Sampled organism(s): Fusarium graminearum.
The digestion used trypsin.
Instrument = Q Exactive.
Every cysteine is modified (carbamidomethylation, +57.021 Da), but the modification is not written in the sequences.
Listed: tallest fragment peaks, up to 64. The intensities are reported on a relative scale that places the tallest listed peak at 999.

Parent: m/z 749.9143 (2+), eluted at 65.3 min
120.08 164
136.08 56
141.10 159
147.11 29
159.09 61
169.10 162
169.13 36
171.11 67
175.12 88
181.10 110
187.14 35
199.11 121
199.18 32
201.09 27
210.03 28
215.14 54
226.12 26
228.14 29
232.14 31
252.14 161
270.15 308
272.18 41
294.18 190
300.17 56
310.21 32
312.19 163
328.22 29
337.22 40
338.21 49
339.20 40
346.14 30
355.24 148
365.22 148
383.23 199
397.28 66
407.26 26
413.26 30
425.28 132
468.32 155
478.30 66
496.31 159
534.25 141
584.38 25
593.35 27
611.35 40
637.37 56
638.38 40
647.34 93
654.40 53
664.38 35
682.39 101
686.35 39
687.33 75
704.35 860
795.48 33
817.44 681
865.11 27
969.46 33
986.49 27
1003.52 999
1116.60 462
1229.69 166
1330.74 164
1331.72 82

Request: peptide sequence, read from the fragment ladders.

Precursor m/z 749.9143, charge 2+, neutral mass 1497.814 Da.

y series | from C-terminus | start H2O + H+ (19.018):
y1 175.12: +156.10 = R
y2 232.14: +57.02 = G
y? 534.25: +302.11 = a gap of unknown composition
y? 647.34: +113.09 = L/I
y? 704.35: +57.01 = G
y? 817.44: +113.09 = L/I
y? 1003.52: +186.08 = W
y? 1116.60: +113.08 = L/I
y? 1229.69: +113.09 = L/I
y? 1330.74: +101.05 = T
From: last y ion; to: whole peptide (MH+); difference: 168.08 = a mass that would fit A + P

b series, N-terminal residue first, counted from a proton (1.007):
b2 169.10: +168.09 = a mass that would fit A + P
b3 270.15: +101.05 = T
b4 383.23: +113.08 = L/I
b5 496.31: +113.08 = L/I
b6 682.39: +186.08 = W
b7 795.48: +113.09 = L/I

Result: [168.09]TLLWLGL[302.11]GR, incomplete where a mass is shown. I and L are not distinguished.

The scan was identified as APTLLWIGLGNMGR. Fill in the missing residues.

- AP: calculated 168.090, observed 168.09
- GNM: calculated 302.105, observed 302.11
Peptide mass: 1497.813 Da (calculated).

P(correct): 99%
Marked peaks:
- 175.12: y1
- 232.14: y2
- 534.25: y5
- 647.34: y6
- 704.35: y7
- 817.44: y8
- 1003.52: y9
- 1116.60: y10
- 1229.69: y11
- 1330.74: y12
- 169.10: b2
- 270.15: b3
- 383.23: b4
- 496.31: b5
- 682.39: b6
- 795.48: b7
- 687.33: y7-NH3
- 986.49: y9-NH3
- 252.14: b3-H2O
- 365.22: b4-H2O
- 478.30: b5-H2O
- 664.38: b6-H2O
- 141.10: a2
- 355.24: a4
- 468.32: a5
- 654.40: a6
- 171.11: int. IG
- 181.10: int. PT-H2O
- 187.14: int. TL-CO
- 199.11: int. PT
- 215.14: int. TL
- 228.14: int. GLG
- 272.18: int. LW-CO
- 294.18: int. PTL-H2O
- 300.17: int. LW
- 310.21: int. TLL-H2O
- 312.19: int. PTL
- 328.22: int. TLL
- 413.26: int. LLW
- 425.28: int. PTLL
- 611.35: int. PTLLW
- 159.09: Imm-W